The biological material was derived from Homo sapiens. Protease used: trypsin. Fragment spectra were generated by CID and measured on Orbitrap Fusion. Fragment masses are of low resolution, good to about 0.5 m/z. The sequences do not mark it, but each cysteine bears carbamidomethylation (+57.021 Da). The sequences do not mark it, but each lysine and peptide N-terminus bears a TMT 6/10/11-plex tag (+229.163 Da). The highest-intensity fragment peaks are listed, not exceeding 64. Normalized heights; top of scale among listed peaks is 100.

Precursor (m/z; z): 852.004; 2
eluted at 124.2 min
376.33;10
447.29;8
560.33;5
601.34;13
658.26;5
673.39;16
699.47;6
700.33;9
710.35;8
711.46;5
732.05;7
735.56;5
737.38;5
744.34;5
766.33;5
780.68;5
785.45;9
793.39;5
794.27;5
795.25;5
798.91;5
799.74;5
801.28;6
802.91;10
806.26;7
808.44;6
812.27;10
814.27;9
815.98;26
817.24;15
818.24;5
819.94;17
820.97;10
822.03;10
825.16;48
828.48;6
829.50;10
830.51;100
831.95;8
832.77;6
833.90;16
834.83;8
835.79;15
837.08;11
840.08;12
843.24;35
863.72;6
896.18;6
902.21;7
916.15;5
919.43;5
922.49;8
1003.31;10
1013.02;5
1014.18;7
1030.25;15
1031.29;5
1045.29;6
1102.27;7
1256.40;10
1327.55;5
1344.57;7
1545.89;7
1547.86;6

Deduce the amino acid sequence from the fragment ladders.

Charge 2+ and m/z 852.004 put the neutral mass of the precursor at 1701.993 Da.

y series (read from the C-terminus; start 19.018, water plus a proton):
y1 376.33: +357.31 = K(+229.16)
y2 447.29: +70.96 = A
y3 560.33: +113.04 = L/I
y4 673.39: +113.06 = L/I
y ion 1003.31: +329.92 = a stretch that the mass alone does not identify
y ion 1344.57: +341.26 = a stretch that the mass alone does not identify
Step from the last y ion to MH+: 358.43 = E with the terminal +229.16

b series, read from the N-terminus, beginning at a proton (1.007):
b ion 601.34: +600.33 = a stretch that the mass alone does not identify
b ion 700.33: +98.99 = V
b ion 801.28: +100.95 = T
b ion 1030.25: +228.97 = maybe D + N, or Q + T; order not shown
b ion 1256.40: +226.15 = maybe E + P, or L/I + L/I; order not shown
Last b -> MH+ - H2O (whole peptide): 428.59 = maybe A + K(+229.16); order not shown

Between the cleavages of b 601.34 and y 1344.57, by the precursor mass: 241.90 = maybe E + L/I, or N + Q; order not shown

Sequence with mass gaps: E[241.90 Da]VT[228.97 Da]LLAK. L = Leu or Ile.

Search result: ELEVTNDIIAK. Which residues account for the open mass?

The gap of 241.90 is LE, calculated 242.127.
The gap of 228.97 is ND, calculated 229.070.
The whole peptide comes to 1701.992 Da, against 1701.993 measured.

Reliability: very high
Fragment assignments:
  376.33 y1
  447.29 y2
  560.33 y3
  601.34 b3
  673.39 y4
  700.33 b4
  801.28 b5
  843.24 prec-H2O++
  1003.31 y7
  1030.25 b7
  1031.29 b7 isotope
  1256.40 b9
  1344.57 y10